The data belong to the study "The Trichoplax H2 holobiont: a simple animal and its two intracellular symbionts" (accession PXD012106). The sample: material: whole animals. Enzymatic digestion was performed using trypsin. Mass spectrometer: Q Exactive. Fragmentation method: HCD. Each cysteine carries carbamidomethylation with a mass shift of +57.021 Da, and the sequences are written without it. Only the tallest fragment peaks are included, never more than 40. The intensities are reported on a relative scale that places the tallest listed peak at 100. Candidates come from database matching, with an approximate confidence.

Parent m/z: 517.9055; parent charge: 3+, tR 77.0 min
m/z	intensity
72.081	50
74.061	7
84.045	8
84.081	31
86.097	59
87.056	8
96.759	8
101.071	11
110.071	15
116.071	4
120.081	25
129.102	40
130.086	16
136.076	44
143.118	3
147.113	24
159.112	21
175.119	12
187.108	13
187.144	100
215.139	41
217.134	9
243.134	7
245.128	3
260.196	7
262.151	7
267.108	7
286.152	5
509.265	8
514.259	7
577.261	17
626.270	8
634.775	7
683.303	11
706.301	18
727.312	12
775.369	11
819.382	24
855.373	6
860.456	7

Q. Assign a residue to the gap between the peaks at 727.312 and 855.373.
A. Gap of 128.061 observed, consistent with residue mass 128.059 for glutamine (Q).

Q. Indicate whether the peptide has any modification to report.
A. No.

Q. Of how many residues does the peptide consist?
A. Length: 12 residues.

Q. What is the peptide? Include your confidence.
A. VSPFEHQTYCQR
ID confidence: almost certain, 99%

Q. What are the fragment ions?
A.
  72.08 imm V
  136.08 imm Y
  120.08 imm F
  159.11 a2
  110.07 imm H
  187.11 b2
  175.12 y1
  727.31 y5
  683.30 y10^2
  101.07 imm Q
  626.27 y4
  84.05 imm E-H2O
  634.78 y9^2
  74.06 imm T
  855.37 y6
  286.15 y2-NH3

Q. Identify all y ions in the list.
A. y1, y4, y5, y6, y9 and y10.

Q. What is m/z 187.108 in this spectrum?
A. m/z 187.108 is assigned as b2, that is, the first 2 residues (VS), charge 1+.

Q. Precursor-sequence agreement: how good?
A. Computed m/z 517.9051, giving +0.7 ppm error.